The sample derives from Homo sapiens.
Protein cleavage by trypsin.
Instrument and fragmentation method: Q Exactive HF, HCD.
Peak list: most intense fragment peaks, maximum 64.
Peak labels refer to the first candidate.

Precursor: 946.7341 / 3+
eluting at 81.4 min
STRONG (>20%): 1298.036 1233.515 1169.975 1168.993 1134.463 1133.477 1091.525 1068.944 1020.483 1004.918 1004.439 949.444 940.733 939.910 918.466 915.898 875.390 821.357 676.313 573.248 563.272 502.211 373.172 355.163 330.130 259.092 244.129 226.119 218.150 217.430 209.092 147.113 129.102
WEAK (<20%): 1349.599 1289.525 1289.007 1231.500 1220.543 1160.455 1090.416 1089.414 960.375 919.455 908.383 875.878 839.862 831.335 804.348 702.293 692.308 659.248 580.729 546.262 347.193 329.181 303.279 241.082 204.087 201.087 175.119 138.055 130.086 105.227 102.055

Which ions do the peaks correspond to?
- 147.11: y1+
- 218.15: y2+
- 347.19: y3+
- 563.27: y5+
- 692.31: y6+
- 821.36: y7+
- 949.44: y8+
- 1020.48: y9+
- 1091.53: y10+
- 546.26: y10++
- 1220.54: y11+
- 1349.60: y12+
- 804.35: y14++
- 839.86: y15++
- 875.39: y16++
- 939.91: y17++
- 1004.44: y18++
- 1068.94: y19++
- 1133.48: y20++
- 1168.99: y21++
- 1233.52: y22++
- 1298.04: y23++
- 908.38: y24+++
- 244.13: b2+
- 373.17: b3+
- 502.21: b4+
- 573.25: b5+
- 702.29: b6+
- 831.34: b7+
- 960.38: b8+
- 1089.41: b9+
- 1160.46: b10+
- 580.73: b10++
- 1231.50: b11+
- 129.10: y1-H2O+
- 130.09: y1-NH3+
- 329.18: y3-H2O+
- 1289.01: y23-H2O++
- 1289.53: y23-NH3++
- 226.12: b2-H2O+
- 355.16: b3-H2O+
- 940.73: p-H2O+++
- 201.09: int EA
- 241.08: int EE-H2O
- 259.09: int EE
- 330.13: int EEA
- 102.06: immonium E
- 1090.42: b9+ M+1

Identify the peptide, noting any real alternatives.
* DKEEAEEEEAAEEEEAAKEESEEAK (almost certain, 99%)